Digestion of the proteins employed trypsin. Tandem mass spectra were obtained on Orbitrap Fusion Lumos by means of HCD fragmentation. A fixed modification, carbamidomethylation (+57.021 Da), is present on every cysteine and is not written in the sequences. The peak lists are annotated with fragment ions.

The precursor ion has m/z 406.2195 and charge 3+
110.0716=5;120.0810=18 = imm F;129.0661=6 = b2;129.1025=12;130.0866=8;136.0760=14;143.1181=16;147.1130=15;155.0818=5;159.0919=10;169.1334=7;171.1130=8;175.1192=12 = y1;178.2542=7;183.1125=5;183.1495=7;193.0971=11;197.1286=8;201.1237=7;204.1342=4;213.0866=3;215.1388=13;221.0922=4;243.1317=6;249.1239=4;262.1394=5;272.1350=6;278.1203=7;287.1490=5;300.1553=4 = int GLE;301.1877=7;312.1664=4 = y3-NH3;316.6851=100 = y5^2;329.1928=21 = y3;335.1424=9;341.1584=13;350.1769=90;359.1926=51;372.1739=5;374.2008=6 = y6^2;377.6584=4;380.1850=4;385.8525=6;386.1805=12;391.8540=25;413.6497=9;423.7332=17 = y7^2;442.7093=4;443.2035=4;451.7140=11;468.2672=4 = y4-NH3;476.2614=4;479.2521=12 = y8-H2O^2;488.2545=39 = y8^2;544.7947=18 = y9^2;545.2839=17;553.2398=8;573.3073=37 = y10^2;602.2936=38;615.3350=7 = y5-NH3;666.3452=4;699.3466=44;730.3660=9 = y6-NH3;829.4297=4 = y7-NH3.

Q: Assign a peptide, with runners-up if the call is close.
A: AGLEVDFRPGR [very high, 99%]

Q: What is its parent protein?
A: Histidinol-phosphatase (Moth_0817, Q2RKA5), residues 67 to 77; it is shared, with other genes numbering 1.

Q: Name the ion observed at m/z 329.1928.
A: At m/z 329.1928 the ion is y3, which denotes the last 3 residues (PGR), charge 1+.

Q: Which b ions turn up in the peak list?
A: b2.

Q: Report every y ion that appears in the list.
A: y1, y3, y5, y6, y7, y8, y9 and y10.